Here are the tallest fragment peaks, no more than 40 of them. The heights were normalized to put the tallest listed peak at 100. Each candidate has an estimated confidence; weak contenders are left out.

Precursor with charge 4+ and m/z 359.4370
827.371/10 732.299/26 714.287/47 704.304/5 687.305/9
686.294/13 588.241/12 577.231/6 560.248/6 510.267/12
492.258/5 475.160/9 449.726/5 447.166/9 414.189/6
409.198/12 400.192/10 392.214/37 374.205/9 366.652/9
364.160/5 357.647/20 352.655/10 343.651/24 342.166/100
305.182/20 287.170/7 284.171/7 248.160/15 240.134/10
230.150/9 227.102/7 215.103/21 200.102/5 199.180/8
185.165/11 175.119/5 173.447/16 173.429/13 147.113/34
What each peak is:
147.113  y1 +K
248.160  y2 +T
305.182  y3 +G
392.214  y4 +S
732.299  b6
366.652  b6^2
287.170  y3-H2O
374.205  y4-H2O
240.134  b2-H2O
577.231  b5-H2O
714.287  b6-H2O
357.647  b6-H2O^2
827.371  b7-H2O
414.189  b7-H2O^2
230.150  a2
704.304  a6
475.160  int(SSM[Dioxidation]H)
Putative IDs: {"EKSSM[Dioxidation]HLVVSGTK": "35%", "anything else": "65%"}
Precursor neutral mass: 1433.719 Da

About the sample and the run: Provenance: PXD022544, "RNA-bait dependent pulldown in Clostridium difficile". The sample comes from Clostridioides difficile 630. Bait RNAs coupled to adaptor-biotin streptavidin Dynabeads M-270; lysate applied, washed, eluted with LDS sample buffer; LC-MS/MS on Orbitrap Fusion. Conditions of this sample: strain: 630; material: cell lysate; extract: RNA-bait pull-down eluate (streptavidin beads). Cleavage enzyme: trypsin. Measured on Orbitrap Fusion (HCD).